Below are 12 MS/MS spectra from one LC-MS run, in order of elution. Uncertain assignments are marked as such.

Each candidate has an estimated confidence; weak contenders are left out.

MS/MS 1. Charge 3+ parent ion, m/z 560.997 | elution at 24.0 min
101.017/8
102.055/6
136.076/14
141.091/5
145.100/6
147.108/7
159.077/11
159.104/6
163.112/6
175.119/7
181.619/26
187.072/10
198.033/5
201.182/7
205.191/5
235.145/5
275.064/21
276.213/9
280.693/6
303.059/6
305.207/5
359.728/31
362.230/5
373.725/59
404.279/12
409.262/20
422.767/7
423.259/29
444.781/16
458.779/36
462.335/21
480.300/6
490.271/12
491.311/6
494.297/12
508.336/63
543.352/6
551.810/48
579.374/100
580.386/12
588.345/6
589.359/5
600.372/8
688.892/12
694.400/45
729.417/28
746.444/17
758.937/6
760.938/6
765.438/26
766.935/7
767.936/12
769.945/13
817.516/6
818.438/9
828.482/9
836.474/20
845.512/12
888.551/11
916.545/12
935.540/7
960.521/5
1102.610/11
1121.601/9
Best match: unknown
Observed mass: 1679.969 Da

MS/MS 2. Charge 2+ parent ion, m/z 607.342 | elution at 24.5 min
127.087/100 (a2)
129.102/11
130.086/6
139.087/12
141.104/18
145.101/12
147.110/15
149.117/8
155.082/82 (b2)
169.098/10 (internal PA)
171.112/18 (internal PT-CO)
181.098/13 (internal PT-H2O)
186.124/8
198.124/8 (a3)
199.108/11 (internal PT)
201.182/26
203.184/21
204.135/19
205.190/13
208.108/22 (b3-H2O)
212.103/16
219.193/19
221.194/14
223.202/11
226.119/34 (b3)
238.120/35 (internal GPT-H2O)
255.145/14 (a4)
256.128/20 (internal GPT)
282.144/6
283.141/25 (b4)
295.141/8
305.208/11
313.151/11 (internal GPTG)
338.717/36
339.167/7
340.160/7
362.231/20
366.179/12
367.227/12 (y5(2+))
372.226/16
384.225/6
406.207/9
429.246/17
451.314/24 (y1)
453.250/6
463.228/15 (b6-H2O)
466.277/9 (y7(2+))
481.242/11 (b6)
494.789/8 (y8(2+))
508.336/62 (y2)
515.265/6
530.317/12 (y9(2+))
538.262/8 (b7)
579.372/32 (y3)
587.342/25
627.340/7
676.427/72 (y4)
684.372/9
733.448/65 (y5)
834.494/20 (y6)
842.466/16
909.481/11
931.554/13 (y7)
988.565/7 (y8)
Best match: GPAGPTGPAGK[+304.2054] (0.99)
Formula: C46[13C]7H88N15[15N]O16
Intensity explained: 62%
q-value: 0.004
Observed mass: 1212.669 Da
Order not fixed by the main ion series: G1-P2

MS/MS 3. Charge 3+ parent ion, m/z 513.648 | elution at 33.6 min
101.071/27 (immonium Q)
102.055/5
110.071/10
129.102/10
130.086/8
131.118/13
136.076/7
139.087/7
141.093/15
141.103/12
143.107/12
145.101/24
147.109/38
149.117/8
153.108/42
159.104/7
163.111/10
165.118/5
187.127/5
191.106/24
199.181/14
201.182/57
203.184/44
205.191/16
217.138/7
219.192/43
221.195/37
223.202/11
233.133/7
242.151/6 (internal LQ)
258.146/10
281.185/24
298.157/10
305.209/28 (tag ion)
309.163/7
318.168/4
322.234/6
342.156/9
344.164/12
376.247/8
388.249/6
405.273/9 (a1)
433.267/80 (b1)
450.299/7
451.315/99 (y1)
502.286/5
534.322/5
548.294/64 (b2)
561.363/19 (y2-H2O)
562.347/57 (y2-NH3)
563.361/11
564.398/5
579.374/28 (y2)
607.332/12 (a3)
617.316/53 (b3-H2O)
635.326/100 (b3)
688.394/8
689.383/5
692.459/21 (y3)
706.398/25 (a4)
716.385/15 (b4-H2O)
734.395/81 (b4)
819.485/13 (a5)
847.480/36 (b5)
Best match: [+304.2054]-QN[+0.9840]SVLLQK[+304.2054] (0.99)
Formula: C54[13C]14H119N17[15N]2O20
Intensity explained: 55%
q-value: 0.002
Observed mass: 1537.922 Da
Order not fixed by the main ion series: none

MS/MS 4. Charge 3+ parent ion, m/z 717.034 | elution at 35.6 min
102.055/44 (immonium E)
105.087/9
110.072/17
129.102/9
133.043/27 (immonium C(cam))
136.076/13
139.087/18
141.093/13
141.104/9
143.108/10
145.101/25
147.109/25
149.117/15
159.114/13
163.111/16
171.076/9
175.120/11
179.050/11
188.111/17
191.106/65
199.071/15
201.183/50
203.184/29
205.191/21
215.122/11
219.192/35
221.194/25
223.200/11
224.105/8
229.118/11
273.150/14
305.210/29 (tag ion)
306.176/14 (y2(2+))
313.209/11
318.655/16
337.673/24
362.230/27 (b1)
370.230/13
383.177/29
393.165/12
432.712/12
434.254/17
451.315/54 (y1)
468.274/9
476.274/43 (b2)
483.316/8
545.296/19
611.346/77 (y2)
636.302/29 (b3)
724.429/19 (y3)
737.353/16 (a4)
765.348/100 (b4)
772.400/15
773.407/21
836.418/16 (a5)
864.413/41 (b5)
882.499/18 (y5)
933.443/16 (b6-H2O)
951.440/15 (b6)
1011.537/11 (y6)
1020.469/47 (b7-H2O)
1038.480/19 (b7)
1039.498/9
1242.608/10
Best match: [+304.2054]-GNC[+57.0215]EVSSVEGTLC[+57.0215]K[+304.2054] via the M+1 peak (0.99)
Formula: C74[13C]14H150N24[15N]2O31S2
Intensity explained: 47%
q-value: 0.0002
Observed mass: 2148.080 Da (M+1 peak)
Order not fixed by the main ion series: G10-T11

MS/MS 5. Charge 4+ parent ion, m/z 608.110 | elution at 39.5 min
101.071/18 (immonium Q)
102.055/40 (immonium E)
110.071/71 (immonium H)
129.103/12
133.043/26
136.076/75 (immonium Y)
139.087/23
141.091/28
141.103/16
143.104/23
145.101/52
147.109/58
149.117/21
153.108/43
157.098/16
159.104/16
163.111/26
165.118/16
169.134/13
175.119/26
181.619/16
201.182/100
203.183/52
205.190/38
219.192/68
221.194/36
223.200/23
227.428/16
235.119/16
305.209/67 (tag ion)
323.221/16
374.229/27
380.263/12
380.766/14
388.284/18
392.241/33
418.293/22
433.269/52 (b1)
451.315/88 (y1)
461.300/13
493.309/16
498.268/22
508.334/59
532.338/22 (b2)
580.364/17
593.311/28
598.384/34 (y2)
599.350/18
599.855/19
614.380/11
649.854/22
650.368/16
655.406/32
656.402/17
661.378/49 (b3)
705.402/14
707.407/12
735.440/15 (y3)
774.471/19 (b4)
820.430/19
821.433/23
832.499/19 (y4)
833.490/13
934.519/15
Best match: [+304.2054]-QVEILN[+0.9840]K[+304.2054]YPHFK[+304.2054] (0.80); [+304.2054]-QVEILNK[+304.2054]YPHFK[+304.2054] via the M+1 peak (0.05)
Organism: Capra hircus
Observed mass: 2428.411 Da

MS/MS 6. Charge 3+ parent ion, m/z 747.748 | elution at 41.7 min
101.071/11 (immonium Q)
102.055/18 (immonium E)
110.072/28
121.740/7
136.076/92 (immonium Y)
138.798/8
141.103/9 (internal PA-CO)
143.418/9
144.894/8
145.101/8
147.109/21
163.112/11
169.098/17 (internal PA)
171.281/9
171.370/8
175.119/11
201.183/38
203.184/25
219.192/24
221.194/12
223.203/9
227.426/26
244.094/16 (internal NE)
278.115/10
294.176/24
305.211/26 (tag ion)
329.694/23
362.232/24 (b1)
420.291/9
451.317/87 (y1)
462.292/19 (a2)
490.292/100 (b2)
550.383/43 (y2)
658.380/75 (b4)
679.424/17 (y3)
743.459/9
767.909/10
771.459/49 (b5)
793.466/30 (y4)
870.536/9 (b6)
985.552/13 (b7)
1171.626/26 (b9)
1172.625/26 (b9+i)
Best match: [+304.2054]-GQPAIVDGELYNEVK[+304.2054] via the M+1 peak (0.99)
Formula: C86[13C]14H162N24[15N]2O31
Intensity explained: 67%
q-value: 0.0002
Observed mass: 2240.222 Da (M+1 peak)
Order not fixed by the main ion series: P3-A4, G8-E9, L10-Y11

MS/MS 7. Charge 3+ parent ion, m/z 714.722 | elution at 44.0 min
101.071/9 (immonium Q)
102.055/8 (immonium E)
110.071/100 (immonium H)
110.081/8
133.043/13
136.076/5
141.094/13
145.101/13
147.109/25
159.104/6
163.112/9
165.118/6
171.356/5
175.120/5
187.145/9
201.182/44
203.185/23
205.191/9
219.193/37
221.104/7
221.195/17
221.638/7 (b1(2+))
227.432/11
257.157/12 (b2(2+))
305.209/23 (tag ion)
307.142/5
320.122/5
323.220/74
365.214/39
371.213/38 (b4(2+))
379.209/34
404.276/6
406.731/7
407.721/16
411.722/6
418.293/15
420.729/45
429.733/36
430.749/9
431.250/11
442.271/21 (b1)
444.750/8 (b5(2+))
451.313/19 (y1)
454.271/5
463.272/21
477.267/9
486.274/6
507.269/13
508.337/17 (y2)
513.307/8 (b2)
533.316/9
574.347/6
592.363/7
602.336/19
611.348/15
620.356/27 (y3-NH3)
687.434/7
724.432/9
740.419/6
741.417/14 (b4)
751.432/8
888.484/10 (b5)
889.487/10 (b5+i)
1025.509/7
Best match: [+304.2054]-HALDFIQNFNEGK[+304.2054] via the M+1 peak (0.90); [+304.2054]-HALDFIQN[+0.9840]FNEGK[+304.2054] (0.05)
Formula: C83[13C]14H149N25[15N]2O27
Intensity explained: 31%
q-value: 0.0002
Organism: Capra hircus
Observed mass: 2141.144 Da (M+1 peak)
Order not fixed by the main ion series: L3-D4, I6-E11

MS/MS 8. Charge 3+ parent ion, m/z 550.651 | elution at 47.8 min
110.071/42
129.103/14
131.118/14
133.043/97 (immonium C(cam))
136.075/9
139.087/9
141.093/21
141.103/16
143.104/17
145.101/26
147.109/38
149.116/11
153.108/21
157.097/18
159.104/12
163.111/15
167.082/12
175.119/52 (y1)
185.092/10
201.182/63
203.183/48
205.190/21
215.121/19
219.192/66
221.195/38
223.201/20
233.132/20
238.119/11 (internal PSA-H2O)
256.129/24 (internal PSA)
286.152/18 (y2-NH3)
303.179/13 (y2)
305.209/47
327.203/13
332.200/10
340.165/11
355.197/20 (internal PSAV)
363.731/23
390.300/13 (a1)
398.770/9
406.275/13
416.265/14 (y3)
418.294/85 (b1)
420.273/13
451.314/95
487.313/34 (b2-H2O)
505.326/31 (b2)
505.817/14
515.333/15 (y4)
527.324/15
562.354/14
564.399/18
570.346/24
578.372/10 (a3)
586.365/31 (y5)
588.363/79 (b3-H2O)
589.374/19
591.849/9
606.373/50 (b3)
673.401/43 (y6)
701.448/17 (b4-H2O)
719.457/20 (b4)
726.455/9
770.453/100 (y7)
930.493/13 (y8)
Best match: [+304.2054]-LSTLC[+57.0215]PSAVLQR via the M+1 peak (0.99)
Formula: C64[13C]7H125N20[15N]O21S
Intensity explained: 45%
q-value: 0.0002
Observed mass: 1648.931 Da (M+1 peak)
Order not fixed by the main ion series: none

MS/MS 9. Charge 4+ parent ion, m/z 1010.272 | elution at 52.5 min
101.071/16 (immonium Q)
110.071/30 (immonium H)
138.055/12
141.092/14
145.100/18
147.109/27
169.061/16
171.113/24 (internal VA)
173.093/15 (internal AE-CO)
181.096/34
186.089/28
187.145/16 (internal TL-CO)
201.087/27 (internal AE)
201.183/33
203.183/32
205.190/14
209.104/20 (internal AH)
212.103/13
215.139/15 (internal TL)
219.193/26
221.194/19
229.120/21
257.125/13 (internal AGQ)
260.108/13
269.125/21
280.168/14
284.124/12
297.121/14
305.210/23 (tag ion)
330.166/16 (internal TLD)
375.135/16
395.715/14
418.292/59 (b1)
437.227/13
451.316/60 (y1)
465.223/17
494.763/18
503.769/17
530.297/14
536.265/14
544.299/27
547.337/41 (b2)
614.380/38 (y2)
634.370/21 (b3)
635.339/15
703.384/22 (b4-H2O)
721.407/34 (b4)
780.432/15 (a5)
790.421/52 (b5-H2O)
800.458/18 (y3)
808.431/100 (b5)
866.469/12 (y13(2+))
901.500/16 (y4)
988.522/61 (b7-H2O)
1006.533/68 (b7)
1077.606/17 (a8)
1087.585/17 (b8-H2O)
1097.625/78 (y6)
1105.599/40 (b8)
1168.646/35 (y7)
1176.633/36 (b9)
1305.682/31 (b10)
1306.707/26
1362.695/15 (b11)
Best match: [+304.2054]-IESSSPTVAEGQTLDLN[+0.9840]C[+57.0215]VVAGQAHAPVTWYK[+304.2054] (0.40); [+304.2054]-IESSSPTVAEGQTLDLNC[+57.0215]VVAGQAHAPVTWYK[+304.2054] via the M+1 peak (0.40); [+304.2054]-IESSSPTVAEGQ[+0.9840]TLDLNC[+57.0215]VVAGQAHAPVTWYK[+304.2054] (0.10)
Observed mass: 4037.059 Da

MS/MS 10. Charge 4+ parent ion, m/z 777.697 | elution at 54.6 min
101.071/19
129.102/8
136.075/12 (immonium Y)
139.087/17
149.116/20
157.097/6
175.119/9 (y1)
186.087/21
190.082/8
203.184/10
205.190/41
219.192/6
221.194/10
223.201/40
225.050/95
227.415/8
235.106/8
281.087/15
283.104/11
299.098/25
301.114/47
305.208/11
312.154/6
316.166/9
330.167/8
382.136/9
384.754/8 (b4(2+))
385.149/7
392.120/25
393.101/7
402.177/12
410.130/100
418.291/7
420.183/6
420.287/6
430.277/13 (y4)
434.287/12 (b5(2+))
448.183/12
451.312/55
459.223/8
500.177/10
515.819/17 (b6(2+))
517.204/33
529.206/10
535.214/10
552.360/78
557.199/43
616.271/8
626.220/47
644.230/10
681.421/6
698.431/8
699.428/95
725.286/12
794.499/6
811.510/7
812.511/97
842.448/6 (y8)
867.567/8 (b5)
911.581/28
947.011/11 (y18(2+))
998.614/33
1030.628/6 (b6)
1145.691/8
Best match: [+304.2054]-RLPPVYLAPLNTIGAIDREPADAAIR via the M+1 peak (0.80)
Observed mass: 3106.759 Da (M+1 peak)

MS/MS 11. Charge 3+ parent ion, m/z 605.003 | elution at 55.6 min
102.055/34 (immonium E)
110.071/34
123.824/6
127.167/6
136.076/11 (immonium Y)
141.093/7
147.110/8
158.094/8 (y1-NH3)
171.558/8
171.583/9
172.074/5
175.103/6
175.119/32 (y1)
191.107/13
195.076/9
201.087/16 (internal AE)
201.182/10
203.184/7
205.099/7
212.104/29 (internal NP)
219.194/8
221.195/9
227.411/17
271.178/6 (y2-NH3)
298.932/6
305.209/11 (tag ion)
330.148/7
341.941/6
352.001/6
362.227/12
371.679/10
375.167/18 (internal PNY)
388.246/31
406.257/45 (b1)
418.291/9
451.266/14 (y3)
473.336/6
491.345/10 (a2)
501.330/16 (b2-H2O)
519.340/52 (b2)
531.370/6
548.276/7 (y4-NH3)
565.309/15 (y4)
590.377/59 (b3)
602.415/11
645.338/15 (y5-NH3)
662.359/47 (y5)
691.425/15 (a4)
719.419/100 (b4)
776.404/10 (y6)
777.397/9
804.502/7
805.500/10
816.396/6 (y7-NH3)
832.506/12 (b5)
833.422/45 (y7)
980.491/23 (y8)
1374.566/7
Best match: [+304.2054]-TIAEIFGNPNYLR via the M+1 peak (0.99)
Formula: C76[13C]7H130N21[15N]O23
Intensity explained: 68%
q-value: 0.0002
Observed mass: 1811.987 Da (M+1 peak)
Order not fixed by the main ion series: Y11-L12

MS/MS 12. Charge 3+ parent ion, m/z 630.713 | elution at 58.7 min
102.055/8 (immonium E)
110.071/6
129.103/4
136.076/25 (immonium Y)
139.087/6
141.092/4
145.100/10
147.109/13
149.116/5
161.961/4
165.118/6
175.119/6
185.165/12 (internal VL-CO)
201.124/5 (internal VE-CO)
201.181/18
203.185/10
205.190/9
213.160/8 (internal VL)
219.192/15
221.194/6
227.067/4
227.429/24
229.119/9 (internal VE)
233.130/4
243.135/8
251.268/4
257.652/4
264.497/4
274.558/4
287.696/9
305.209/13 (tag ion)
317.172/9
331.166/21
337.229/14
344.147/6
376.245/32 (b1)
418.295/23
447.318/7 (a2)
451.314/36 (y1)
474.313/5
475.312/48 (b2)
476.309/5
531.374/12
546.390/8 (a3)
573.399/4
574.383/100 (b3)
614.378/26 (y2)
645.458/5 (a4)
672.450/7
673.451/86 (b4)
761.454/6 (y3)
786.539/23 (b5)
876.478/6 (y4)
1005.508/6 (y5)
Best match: [+304.2054]-AVVVLVEN[+0.9840]FYK[+304.2054] (0.85)
Formula: C76[13C]14H144N18[15N]2O23
Intensity explained: 62%
Observed mass: 1889.117 Da
Order not fixed by the main ion series: none

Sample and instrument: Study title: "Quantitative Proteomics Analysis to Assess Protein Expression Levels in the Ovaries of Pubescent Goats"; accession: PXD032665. The origin of the sample is Capra hircus. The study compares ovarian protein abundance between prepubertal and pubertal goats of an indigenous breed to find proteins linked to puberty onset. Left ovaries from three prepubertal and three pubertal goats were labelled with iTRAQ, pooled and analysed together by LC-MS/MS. Recorded for this sample: strain: Anhui white goat; material: ovary; itraq mix: prepubertal and pubertal ovaries. The protease here was trypsin. Measurements were performed with Q Exactive HF as the instrument.